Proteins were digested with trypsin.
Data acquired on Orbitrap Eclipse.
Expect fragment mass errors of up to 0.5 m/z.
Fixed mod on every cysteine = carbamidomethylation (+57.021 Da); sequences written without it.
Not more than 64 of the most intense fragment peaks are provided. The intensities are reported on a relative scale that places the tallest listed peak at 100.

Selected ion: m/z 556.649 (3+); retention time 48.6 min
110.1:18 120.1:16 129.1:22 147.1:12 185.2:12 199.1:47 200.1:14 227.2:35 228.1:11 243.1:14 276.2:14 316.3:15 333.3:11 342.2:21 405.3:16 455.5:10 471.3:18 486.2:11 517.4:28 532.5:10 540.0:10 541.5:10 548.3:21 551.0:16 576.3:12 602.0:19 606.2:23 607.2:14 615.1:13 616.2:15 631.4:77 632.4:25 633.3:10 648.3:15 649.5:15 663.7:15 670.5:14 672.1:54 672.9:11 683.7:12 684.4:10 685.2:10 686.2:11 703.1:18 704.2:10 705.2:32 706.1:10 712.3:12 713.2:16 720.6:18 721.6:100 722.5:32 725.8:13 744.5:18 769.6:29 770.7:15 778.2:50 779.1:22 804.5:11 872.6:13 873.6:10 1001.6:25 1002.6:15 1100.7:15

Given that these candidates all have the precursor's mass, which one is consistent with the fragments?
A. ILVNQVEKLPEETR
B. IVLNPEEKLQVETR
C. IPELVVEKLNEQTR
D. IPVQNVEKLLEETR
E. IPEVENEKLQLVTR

ILVNQVEKLPEETR, candidate A. Series b and y, matched ions: 14 for A, 9 for B, 3 for C, 5 for D and 6 for E.

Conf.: almost certain
Peak labels:
m/z 721.6: y12²⁺
m/z 631.4: y5
m/z 672.1: y11²⁺
m/z 778.2: y13²⁺
m/z 199.1: a2
m/z 227.2: b2
m/z 1001.6: y8
m/z 744.5: y6
m/z 405.3: y3
m/z 316.3: y5²⁺
m/z 1002.6: y8+i
m/z 1100.7: y9
m/z 276.2: y2
m/z 872.6: y7
m/z 615.1: y10²⁺
m/z 873.6: y7+i